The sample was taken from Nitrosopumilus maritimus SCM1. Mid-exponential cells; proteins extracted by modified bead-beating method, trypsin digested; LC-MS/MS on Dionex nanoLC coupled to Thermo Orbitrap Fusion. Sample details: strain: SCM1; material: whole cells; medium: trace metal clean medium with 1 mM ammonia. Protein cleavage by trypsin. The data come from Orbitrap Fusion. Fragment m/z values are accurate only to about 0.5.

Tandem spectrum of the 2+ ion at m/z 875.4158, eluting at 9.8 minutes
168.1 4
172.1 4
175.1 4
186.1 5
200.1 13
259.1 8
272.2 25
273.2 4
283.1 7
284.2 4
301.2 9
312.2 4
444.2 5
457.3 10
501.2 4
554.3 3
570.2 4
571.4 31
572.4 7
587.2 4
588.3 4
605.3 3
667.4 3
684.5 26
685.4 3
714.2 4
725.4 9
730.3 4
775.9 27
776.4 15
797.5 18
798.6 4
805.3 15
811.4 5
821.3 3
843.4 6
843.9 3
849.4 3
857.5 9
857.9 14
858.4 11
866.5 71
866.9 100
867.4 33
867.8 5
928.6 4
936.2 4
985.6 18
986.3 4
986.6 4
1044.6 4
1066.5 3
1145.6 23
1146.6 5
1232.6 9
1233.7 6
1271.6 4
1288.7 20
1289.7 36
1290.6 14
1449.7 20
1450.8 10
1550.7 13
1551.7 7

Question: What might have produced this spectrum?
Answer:
1. QATC[+57.0215]GSC[+57.0215]GMIINGKPR	confident, 99%

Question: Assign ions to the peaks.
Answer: 172.1 = a2 | 175.1 = y1 | 200.1 = b2 | 272.2 = y2 | 283.1 = b3-H2O | 301.2 = b3 | 444.2 = b4-NH3 | 457.3 = y4 | 501.2 = b5-NH3 | 554.3 = y5-NH3 | 571.4 = y5 | 572.4 = y5 13C | 587.2 = b6-H2O | 605.3 = b6 | 667.4 = y6-NH3 | 684.5 = y6 | 685.4 = y6 13C | 725.4 = y13++ | 775.9 = y14++ | 797.5 = y7 | 798.6 = y7 13C | 805.3 = b8-NH3 | 811.4 = y15++ | 866.5 = precursor-H2O++ | 928.6 = y8 | 985.6 = y9 | 1066.5 = b10 | 1145.6 = y10 | 1146.6 = y10 13C | 1232.6 = y11 | 1233.7 = y11 13C | 1271.6 = y12-H2O | 1289.7 = y12 | 1290.6 = y12 13C | 1449.7 = y13 | 1450.8 = y13 13C | 1550.7 = y14 | 1551.7 = y14 13C

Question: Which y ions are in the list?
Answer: y1, y2, y4, y5, y6, y7, y8, y9, y10, y11, y12, y13, y14 and y15.

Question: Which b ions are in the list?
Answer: b2, b3, b6 and b10.